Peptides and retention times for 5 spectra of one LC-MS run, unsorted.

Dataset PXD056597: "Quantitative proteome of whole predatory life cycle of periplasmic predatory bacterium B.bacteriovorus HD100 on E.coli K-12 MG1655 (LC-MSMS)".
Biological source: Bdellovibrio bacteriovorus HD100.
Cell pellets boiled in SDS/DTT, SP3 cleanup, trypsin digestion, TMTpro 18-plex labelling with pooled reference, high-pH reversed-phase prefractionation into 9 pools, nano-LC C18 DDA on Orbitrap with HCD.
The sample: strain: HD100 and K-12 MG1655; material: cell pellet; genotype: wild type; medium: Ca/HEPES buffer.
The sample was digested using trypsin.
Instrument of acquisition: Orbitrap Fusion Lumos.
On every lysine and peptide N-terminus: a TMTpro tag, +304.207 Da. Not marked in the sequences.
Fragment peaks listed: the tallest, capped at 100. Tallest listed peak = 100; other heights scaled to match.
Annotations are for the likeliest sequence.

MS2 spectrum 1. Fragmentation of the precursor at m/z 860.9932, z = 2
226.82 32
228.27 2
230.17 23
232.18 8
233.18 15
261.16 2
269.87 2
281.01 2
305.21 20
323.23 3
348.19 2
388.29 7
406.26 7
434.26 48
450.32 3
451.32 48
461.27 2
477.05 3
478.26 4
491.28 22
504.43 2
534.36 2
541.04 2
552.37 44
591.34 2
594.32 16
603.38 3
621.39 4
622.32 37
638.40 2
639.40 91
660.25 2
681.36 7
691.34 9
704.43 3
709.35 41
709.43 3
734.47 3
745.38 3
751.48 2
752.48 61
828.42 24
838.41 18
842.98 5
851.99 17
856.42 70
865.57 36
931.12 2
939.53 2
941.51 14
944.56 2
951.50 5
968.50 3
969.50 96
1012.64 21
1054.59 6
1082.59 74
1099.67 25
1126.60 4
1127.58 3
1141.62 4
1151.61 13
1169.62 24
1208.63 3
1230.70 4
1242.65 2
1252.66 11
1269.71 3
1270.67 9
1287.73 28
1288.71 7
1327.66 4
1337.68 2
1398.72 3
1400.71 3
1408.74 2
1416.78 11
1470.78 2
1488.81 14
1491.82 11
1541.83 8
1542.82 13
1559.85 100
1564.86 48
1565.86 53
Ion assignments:
- y1, 451.32
- y2, 552.37
- y3, 639.40
- y4, 752.48
- y5, 865.57
- y6, 1012.64
- y7, 1099.67
- y8, 1230.70
- y9, 1287.73
- b1, 434.26
- b2, 491.28
- b3, 622.32
- b4, 709.35
- b5, 856.42
- b6, 969.50
- b7, 1082.59
- b8, 1169.62
- b9, 1270.67
- y2-H2O, 534.36
- y3-H2O, 621.39
- y4-H2O, 734.47
- y9-H2O, 1269.71
- b4-H2O, 691.34
- b5-H2O, 838.41
- b6-H2O, 951.50
- b8-H2O, 1151.61
- b9-H2O, 1252.66
- a1, 406.26
- a3, 594.32
- a4, 681.36
- a5, 828.42
- a6, 941.51
- a7, 1054.59
- a8, 1141.62
- p-H2O 2+, 851.99
- internal FL, 261.16
- internal SFL, 348.19
- internal SFLL, 461.27
- intact tag, 305.21
Putative peptide: EGMSFLLSTK, confident, 99%
Eluted at 81.7 min

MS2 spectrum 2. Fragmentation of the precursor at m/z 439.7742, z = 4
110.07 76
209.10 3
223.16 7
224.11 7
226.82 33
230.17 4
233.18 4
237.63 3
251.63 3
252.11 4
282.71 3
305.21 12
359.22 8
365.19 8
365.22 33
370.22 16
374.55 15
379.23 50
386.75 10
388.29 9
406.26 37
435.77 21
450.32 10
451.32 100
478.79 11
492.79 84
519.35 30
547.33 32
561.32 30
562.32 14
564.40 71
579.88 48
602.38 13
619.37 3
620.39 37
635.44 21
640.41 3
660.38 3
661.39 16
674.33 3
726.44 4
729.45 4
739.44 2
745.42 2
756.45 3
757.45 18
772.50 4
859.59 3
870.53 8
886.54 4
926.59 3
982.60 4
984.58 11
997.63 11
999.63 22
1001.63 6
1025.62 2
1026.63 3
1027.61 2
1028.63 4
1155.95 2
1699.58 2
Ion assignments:
- y1, 451.32
- y2, 564.40
- y2 2+, 282.71
- y3, 635.44
- y4, 772.50
- y4 2+, 386.75
- y5, 886.54
- y6, 999.63
- y8 2+, 619.37
- b1, 406.26
- b2, 519.35
- b3, 620.39
- b4, 757.45
- b4 2+, 379.23
- b5, 870.53
- b5 2+, 435.77
- b6, 984.58
- b6 2+, 492.79
- b7 2+, 561.32
- b7 3+, 374.55
- y6-NH3, 982.60
- b3-H2O, 602.38
- b4-H2O, 739.44
- b4-H2O 2+, 370.22
- a4, 729.45
- internal HA, 209.10
- internal NH-CO, 224.11
- internal NH, 252.11
- internal HIN, 365.19
- immonium H, 110.07
- intact tag, 305.21
Putative peptide: TLTHINHALK, confident, 99%
Eluted at 48.5 min

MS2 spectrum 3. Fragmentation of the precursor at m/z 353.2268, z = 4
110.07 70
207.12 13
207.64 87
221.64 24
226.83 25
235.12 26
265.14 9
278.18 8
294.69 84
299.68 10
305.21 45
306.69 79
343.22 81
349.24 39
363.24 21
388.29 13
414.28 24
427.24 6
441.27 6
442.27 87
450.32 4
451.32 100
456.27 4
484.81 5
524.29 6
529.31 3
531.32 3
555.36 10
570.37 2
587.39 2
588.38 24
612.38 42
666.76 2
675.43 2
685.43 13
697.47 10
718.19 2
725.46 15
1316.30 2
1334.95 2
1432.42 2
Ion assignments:
- y1, 451.32
- y2, 588.38
- y2 2+, 294.69
- y3, 685.43
- y3 2+, 343.22
- y6 2+, 484.81
- b1, 442.27
- b1 2+, 221.64
- b2, 555.36
- b2 2+, 278.18
- b3, 612.38
- b3 2+, 306.69
- b4, 725.46
- b4 2+, 363.24
- y2-H2O, 570.37
- a1, 414.28
- a4, 697.47
- internal PH-CO, 207.12
- internal PH, 235.12
- immonium H, 110.07
- intact tag, 305.21
Putative peptide: HLGIPHK, confident, 99%
Eluted at 46.9 min

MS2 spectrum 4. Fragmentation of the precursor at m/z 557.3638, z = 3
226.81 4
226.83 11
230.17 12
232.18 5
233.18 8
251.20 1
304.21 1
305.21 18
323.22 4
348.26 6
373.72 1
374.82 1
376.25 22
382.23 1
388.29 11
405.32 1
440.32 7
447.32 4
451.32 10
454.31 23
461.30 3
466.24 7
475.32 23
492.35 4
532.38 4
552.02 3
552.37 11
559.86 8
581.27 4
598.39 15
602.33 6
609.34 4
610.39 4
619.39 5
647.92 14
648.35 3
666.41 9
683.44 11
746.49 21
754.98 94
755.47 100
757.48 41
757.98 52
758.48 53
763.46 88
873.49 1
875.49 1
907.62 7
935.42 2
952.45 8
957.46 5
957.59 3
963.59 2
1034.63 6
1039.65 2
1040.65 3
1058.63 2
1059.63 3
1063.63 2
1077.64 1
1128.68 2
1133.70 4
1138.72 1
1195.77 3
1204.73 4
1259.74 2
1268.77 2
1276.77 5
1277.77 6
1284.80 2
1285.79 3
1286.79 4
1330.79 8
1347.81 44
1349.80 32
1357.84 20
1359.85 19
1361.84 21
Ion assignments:
- y1, 451.32
- y2, 552.37
- y3, 666.41
- y4, 763.46
- y4 2+, 382.23
- y5, 1195.77
- y5 2+, 598.39
- y6 2+, 647.92
- b1, 376.25
- b2, 475.32
- b3, 907.62
- b3 2+, 454.31
- b5 2+, 559.86
- b6 2+, 610.39
- y4-NH3 2+, 373.72
- a1, 348.26
- a2, 447.32
- intact tag, 305.21
Putative peptide: AVKPNTK, confident, 99%
Eluted at 41.4 min

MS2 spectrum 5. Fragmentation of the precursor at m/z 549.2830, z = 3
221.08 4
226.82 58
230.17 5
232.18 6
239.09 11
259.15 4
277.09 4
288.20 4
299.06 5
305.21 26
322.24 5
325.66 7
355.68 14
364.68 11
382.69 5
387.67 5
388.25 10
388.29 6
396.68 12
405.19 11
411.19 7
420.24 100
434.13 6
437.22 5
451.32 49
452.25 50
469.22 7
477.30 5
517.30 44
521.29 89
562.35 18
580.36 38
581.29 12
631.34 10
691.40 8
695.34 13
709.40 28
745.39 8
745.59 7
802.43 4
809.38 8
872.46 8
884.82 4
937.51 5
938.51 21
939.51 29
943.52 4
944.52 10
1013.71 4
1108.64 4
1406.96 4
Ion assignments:
- y1, 451.32
- y2, 580.36
- y3, 709.40
- b1, 452.25
- b2, 581.29
- b3, 695.34
- b4, 809.38
- y2-H2O, 562.35
- y3-H2O, 691.40
- b3-CH4SO, 631.34
- b4-CH4SO, 745.39
- intact tag, 305.21
Putative peptide: M(+15.99)ENNQEEK, confident, 99%
Eluted at 30.0 min